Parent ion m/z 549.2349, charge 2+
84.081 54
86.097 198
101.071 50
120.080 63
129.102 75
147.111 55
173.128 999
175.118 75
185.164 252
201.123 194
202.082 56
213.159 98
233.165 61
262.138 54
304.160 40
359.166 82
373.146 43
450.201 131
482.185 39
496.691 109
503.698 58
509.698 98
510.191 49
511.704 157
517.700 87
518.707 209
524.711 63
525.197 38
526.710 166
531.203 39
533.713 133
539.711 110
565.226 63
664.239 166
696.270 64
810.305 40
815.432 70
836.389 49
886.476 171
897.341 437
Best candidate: TVSNMDGMDK, near certain
Monoisotopic mass: 1096.4529 Da
Error: +2.1 ppm
Intensity explained: 44%
Organism: Bacillus atrophaeus
Neutral mass: 1096.455 Da
Assignments: immonium K-17 (84.081) | y1-18 (129.102) | y1 (147.111) | a2 (173.128) | b2 (201.123) | SN internal (202.082) | y2 (262.138) | y4 (450.201) | y5 (565.226) | y6 (696.270) | y7 (810.305) | y8 (897.341)

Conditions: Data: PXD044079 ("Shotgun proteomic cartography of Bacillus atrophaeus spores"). The sample was taken from Bacillus atrophaeus ATCC 9372. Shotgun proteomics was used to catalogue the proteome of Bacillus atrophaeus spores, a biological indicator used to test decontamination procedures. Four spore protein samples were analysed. Sample details: strain: ATCC 9372; material: spores; extract: SDS-PAGE single band, trypsin digest. The proteins had been digested by trypsin. Instrument for these spectra: Q Exactive HF.